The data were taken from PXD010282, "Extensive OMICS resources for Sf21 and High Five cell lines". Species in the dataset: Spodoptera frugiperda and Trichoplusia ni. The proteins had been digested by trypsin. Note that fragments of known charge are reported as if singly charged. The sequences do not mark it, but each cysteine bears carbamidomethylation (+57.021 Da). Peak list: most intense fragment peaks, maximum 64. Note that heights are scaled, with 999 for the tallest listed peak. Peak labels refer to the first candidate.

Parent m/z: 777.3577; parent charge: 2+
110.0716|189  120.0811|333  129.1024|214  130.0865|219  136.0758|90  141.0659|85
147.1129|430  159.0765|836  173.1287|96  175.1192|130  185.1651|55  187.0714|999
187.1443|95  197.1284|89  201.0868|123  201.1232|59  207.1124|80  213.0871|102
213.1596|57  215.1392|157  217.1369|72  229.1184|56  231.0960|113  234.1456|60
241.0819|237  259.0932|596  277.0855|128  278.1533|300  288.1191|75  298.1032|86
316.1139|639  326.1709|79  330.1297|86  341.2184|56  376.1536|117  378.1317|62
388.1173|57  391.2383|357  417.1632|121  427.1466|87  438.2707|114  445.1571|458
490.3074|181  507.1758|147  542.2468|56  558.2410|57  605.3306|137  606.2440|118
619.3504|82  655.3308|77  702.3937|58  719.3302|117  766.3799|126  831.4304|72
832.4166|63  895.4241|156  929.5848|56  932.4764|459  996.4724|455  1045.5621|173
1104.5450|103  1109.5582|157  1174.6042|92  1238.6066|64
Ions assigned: 129.1024 [y1-H2O]; 130.0865 [y1-NH3]; 147.1129 [y1]; 159.0765 [a2]; 185.1651 [int VL-CO]; 187.0714 [b2]; 187.1443 [int IT-CO]; 197.1284 [int IT-H2O]; 201.0868 [int AE]; 201.1232 [int EV-CO]; 213.0871 [int TE-H2O]; 213.1596 [int VL]; 215.1392 [int IT]; 229.1184 [int EV]; 231.0960 [int TE]; 241.0819 [int EE-H2O]; 259.0932 [int EE]; 277.0855 [int EM[+15.9949]]; 278.1533 [y2]; 288.1191 [a3]; 298.1032 [b3-H2O]; 316.1139 [b3]; 330.1297 [int AEE]; 376.1536 [int M[+15.9949]EV]; 378.1317 [int TEM[+15.9949]]; 391.2383 [y3]; 417.1632 [a4]; 427.1466 [b4-H2O]; 445.1571 [b4]; 490.3074 [y4]; 507.1758 [int TEM[+15.9949]E]; 558.2410 [b5]; 619.3504 [y5]; 766.3799 [y6]; 831.4304 [y7-CH4SO]; 895.4241 [y7]; 932.4764 [y8-CH4SO]; 996.4724 [y8]; 1045.5621 [y9-CH4SO]; 1109.5582 [y9]; 1174.6042 [y10-CH4SO]; 1238.6066 [y10]
Candidates:
- DAEEITEM[+15.9949]EVLMK | 0.99
Modifications: oxidation on M8
Theoretical neutral mass: 1552.7001 Da
Error: +0.5 ppm
Explained intensity: 80%
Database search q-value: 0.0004